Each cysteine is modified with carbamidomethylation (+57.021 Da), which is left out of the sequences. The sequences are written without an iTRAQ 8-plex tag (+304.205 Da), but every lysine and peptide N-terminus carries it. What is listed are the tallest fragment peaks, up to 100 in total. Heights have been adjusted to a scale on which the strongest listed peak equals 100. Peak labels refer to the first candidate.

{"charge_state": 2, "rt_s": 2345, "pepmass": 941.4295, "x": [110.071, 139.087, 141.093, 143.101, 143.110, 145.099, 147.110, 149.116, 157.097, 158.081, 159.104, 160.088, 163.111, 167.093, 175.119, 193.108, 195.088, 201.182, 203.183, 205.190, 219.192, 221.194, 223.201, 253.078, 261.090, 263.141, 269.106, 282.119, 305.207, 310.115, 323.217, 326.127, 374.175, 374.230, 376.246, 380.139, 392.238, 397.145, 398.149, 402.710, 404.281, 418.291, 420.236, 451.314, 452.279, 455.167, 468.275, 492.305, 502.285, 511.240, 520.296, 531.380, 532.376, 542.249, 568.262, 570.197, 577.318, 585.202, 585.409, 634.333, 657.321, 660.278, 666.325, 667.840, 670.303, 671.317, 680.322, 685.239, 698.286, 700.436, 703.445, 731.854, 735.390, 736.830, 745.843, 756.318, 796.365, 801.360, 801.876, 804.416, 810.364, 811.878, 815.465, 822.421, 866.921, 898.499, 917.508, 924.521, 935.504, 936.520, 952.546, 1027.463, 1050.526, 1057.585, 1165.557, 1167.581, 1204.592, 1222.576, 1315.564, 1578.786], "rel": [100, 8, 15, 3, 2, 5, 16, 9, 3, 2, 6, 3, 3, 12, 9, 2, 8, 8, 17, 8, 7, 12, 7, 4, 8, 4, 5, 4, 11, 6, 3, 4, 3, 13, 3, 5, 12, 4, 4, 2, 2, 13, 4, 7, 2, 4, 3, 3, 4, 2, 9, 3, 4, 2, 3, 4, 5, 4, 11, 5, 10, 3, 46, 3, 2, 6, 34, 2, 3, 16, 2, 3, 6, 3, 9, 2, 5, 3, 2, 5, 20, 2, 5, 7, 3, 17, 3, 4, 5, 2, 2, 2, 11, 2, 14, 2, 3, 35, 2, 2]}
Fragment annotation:
| m/z | ion |
|---|---|
| 263.141 | y2 +LM |
| 660.278 | y5 +HME |
| 392.238 | b1 +S |
| 520.296 | b2 +Q |
| 577.318 | b3 +G |
| 634.333 | b4 +G |
| 735.390 | b5 +T |
| 822.421 | b6 +S |
| 935.504 | b7 +L |
| 1050.526 | b8 +D |
| 1165.557 | b9 +D |
| 1222.576 | b10 +G |
| 680.322 | b11^2+ +H |
| 745.843 | b12^2+ +M |
| 810.364 | b13^2+ +E |
| 374.175 | y3-H2O |
| 502.285 | b2-H2O |
| 804.416 | b6-H2O |
| 671.317 | b11-H2O^2+ |
| 736.830 | b12-H2O^2+ |
| 801.360 | b13-H2O^2+ |
| 492.305 | a2 |
| 167.093 | GH-CO internal |
| 195.088 | GH internal |
| 261.090 | ME internal |
| 269.106 | HM internal |
| 310.115 | DGH internal |
| 326.127 | GHM internal |
| 380.139 | HME-H2O internal |
| 398.149 | HME internal |
| 455.167 | GHME internal |
| 110.071 | immonium H |
Assignment: SQGGTSLDDGHMELM
Chance of being right: 99%
Alternatives: none close
Observed mass: 1880.844 Da

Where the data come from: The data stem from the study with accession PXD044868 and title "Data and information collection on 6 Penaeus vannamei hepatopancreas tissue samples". The specimen is from Penaeus vannamei. The sample: material: hepatopancreas; treatment: white spot syndrome virus infection; time: 12 h post infection. The digest was prepared with trypsin. Note that the instrument was Q Exactive HF.